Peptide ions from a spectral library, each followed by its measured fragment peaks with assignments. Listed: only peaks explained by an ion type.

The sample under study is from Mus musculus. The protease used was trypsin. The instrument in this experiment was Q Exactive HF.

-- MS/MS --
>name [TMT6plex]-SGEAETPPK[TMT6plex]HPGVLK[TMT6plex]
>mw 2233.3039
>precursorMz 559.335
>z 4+
|| MZ || Relative intensity || Ion ||
|| 155.082 || 33 || internal-PG ||
|| 201.087 || 5 || internal-EA ||
|| 230.170 || 100 || tag ion ||
|| 254.150 || 15 || internal-PGV ||
|| 317.202 || 6 || b1 ||
|| 371.755 || 6 || y5++ ||
|| 374.224 || 6 || b2 ||
|| 376.276 || 62 || y1 ||
|| 455.318 || 8 || internal-PK[TMT6plex] ||
|| 475.272 || 8 || a3 ||
|| 489.360 || 42 || y2 ||
|| 503.266 || 38 || b3 ||
|| 546.309 || 6 || a4 ||
|| 552.371 || 6 || internal-PPK[TMT6plex] ||
|| 574.303 || 31 || b4 ||
|| 588.428 || 11 || y3 ||
|| 645.450 || 32 || y4 ||
|| 667.439 || 9 || y8++ ||
|| 675.351 || 13 || a5 ||
|| 678.382 || 9 || b9++ ||
|| 689.430 || 5 || internal-PPK[TMT6plex]H ||
|| 703.346 || 41 || b5 ||
|| 715.967 || 6 || y9++ ||
|| 742.502 || 32 || y5 ||
|| 776.399 || 8 || a6 ||
|| 786.384 || 7 || b6-H2O ||
|| 804.394 || 17 || b6 ||
ID confidence: 99%

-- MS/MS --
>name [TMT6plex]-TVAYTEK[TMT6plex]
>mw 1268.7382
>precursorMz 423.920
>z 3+
|| MZ || Relative intensity || Ion ||
|| 136.076 || 100 || Imm-Y ||
|| 230.170 || 55 || tag ion ||
|| 244.158 || 3 || y2-H2O++ ||
|| 303.223 || 10 || a1 ||
|| 331.218 || 49 || b1 ||
|| 358.265 || 3 || y1-H2O ||
|| 359.249 || 2 || y1-NH3 ||
|| 376.276 || 63 || y1 ||
|| 402.291 || 19 || a2 ||
|| 412.276 || 7 || b2-H2O ||
|| 430.286 || 75 || b2 ||
|| 473.329 || 20 || a3 ||
|| 487.308 || 10 || y2-H2O ||
|| 501.324 || 74 || b3 ||
|| 505.319 || 36 || y2 ||
|| 588.355 || 2 || y3-H2O ||
|| 606.366 || 14 || y3 ||
|| 636.393 || 7 || a4 ||
|| 664.387 || 8 || b4 ||
|| 747.424 || 2 || b5-H2O ||
ID confidence: 99%

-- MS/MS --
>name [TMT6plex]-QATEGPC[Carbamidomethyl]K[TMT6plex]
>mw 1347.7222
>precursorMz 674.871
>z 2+
|| MZ || Relative intensity || Ion ||
|| 230.171 || 100 || tag ion ||
|| 330.234 || 17 || a1 ||
|| 358.229 || 31 || b1 ||
|| 376.276 || 15 || y1 ||
|| 401.272 || 6 || a2 ||
|| 429.266 || 15 || b2 ||
|| 502.320 || 4 || a3 ||
|| 512.304 || 1 || b3-H2O ||
|| 530.315 || 10 || b3 ||
|| 536.307 || 3 || y2 ||
|| 631.363 || 6 || a4 ||
|| 633.360 || 13 || y3 ||
|| 641.347 || 2 || b4-H2O ||
|| 659.358 || 12 || b4 ||
|| 690.382 || 29 || y4 ||
|| 716.379 || 8 || b5 ||
|| 801.413 || 3 || y5-H2O ||
|| 819.424 || 8 || y5 ||
|| 920.473 || 5 || y6 ||
|| 991.516 || 7 || y7 ||
ID confidence: 99%

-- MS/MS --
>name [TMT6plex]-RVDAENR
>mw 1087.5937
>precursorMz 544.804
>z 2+
|| MZ || Relative intensity || Ion ||
|| 157.109 || 5 || y1-H2O ||
|| 158.092 || 28 || y1-NH3 ||
|| 175.119 || 100 || y1 ||
|| 230.170 || 56 || tag ion ||
|| 272.135 || 45 || y2-NH3 ||
|| 289.162 || 100 || y2 ||
|| 386.271 || 17 || b1 ||
|| 468.313 || 8 || b2-NH3 ||
|| 472.214 || 9 || y4-NH3 ||
|| 485.340 || 8 || b2 ||
|| 489.241 || 80 || y4 ||
|| 535.800 || 9 || precursor-H2O++ ||
|| 536.291 || 56 || precursor-NH3++ ||
|| 583.340 || 76 || b3-NH3 ||
|| 587.242 || 5 || y5-NH3 ||
|| 600.367 || 49 || b3 ||
|| 604.268 || 9 || y5 ||
|| 654.378 || 35 || b4-NH3 ||
|| 671.404 || 10 || b4 ||
|| 703.337 || 21 || y6 ||
|| 772.451 || 22 || a5 ||
|| 783.419 || 18 || b5-NH3 ||
|| 800.444 || 16 || b5 ||
|| 914.491 || 5 || b6 ||
ID confidence: 99%